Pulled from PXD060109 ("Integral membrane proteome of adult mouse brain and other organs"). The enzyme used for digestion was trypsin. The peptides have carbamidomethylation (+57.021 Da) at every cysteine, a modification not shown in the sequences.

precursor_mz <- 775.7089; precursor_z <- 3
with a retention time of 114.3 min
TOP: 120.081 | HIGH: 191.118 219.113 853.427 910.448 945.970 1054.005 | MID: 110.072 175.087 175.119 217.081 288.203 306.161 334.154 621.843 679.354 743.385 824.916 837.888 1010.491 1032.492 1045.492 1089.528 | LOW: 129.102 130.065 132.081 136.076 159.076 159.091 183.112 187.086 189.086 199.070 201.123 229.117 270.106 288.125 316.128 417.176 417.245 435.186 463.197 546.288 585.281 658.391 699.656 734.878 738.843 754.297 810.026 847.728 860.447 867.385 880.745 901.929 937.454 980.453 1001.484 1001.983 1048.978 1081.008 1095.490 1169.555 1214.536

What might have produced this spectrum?
FASEANGYQDNIARLEEEIR (99%)

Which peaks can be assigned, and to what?
  120.081 imm. F
  136.076 imm. Y
  159.076 internal AS
  175.119 y1
  189.086 internal SE-CO
  191.118 a2
  199.070 internal SE-H2O
  217.081 internal SE
  219.113 b2
  288.203 y2
  417.176 b4-H2O
  417.245 y3
  435.186 b4
  546.288 y4
  621.843 y10++
  679.354 y11++
  734.878 y12-NH3++
  743.385 y12++
  824.916 y13++
  853.427 y14++
  901.929 y15-NH3++
  910.448 y15++
  937.454 y16-NH3++
  945.970 y16++
  1001.484 y17-H2O++
  1001.983 y17-NH3++
  1010.491 y17++
  1045.492 y18-NH3++
  1054.005 y18++
  1081.008 y19-NH3++
  1089.528 y19++

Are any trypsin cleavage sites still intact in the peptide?
The peptide has 1, after R14.